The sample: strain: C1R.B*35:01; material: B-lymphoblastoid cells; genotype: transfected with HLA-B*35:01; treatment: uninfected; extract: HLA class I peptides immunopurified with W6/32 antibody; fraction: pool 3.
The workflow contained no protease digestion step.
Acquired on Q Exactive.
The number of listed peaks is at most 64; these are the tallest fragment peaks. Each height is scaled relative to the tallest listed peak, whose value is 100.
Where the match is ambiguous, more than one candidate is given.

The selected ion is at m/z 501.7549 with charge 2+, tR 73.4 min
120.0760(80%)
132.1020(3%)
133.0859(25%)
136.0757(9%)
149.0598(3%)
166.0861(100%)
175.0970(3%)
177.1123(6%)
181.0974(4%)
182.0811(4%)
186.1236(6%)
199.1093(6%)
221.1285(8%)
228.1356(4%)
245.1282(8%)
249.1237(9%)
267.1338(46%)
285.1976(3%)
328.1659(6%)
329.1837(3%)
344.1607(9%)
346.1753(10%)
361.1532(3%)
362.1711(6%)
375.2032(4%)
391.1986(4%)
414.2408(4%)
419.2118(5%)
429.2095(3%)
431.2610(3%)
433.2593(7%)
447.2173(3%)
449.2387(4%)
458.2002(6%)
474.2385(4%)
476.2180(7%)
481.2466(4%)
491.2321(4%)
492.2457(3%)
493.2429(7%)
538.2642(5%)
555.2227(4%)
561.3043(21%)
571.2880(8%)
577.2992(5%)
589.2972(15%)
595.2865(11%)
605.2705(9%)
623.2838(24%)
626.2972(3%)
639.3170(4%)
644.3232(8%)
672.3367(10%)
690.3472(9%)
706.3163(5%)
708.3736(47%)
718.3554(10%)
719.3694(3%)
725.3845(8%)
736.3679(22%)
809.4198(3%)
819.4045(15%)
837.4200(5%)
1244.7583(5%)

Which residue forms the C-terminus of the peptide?
F (phenylalanine).

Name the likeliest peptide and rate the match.
FPTYGGITF, 99%

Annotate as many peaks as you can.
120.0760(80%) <unassigned>
132.1020(3%) <unassigned>
133.0859(25%) <unassigned>
136.0757(9%) <imm. Y>
149.0598(3%) <unassigned>
166.0861(100%) <y(1)>
175.0970(3%) <unassigned>
177.1123(6%) <unassigned>
181.0974(4%) <PT-H2O internal>
182.0811(4%) <unassigned>
186.1236(6%) <unassigned>
199.1093(6%) <PT internal>
221.1285(8%) <unassigned>
228.1356(4%) <GGI internal>
245.1282(8%) <b(2)>
249.1237(9%) <y(2)-H2O>
267.1338(46%) <y(2)>
285.1976(3%) <unassigned>
328.1659(6%) <b(3)-H2O>
329.1837(3%) <GGIT internal>
344.1607(9%) <PTY-H2O internal>
346.1753(10%) <b(3)>
361.1532(3%) <unassigned>
362.1711(6%) <PTY internal>
375.2032(4%) <unassigned>
391.1986(4%) <YGGI internal>
414.2408(4%) <unassigned>
419.2118(5%) <unassigned>
429.2095(3%) <unassigned>
431.2610(3%) <unassigned>
433.2593(7%) <unassigned>
447.2173(3%) <unassigned>
449.2387(4%) <unassigned>
458.2002(6%) <unassigned>
474.2385(4%) <unassigned>
476.2180(7%) <unassigned>
481.2466(4%) <unassigned>
491.2321(4%) <b(4)-H2O>
492.2457(3%) <unassigned>
493.2429(7%) <precursor-NH3²⁺>
538.2642(5%) <unassigned>
555.2227(4%) <unassigned>
561.3043(21%) <unassigned>
571.2880(8%) <unassigned>
577.2992(5%) <unassigned>
589.2972(15%) <PTYGGI internal>
595.2865(11%) <a(6)>
605.2705(9%) <b(6)-H2O>
623.2838(24%) <b(6)>
626.2972(3%) <unassigned>
639.3170(4%) <y(6)-H2O>
644.3232(8%) <unassigned>
672.3367(10%) <unassigned>
690.3472(9%) <unassigned>
706.3163(5%) <unassigned>
708.3736(47%) <a(7)>
718.3554(10%) <b(7)-H2O>
719.3694(3%) <unassigned>
725.3845(8%) <unassigned>
736.3679(22%) <b(7)>
809.4198(3%) <a(8)>
819.4045(15%) <b(8)-H2O>
837.4200(5%) <b(8)>
1244.7583(5%) <unassigned>

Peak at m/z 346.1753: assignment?
Ion: b(3). m/z: 346.1753. Corresponds to the first 3 residues (FPT), charge 1+.

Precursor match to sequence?
A theoretical m/z of 501.7502 puts the error at +9.4 ppm.

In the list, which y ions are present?
y1 and y2.

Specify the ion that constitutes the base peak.
At m/z 166.0861 the ion is y(1), which denotes the last residue (F), charge 1+.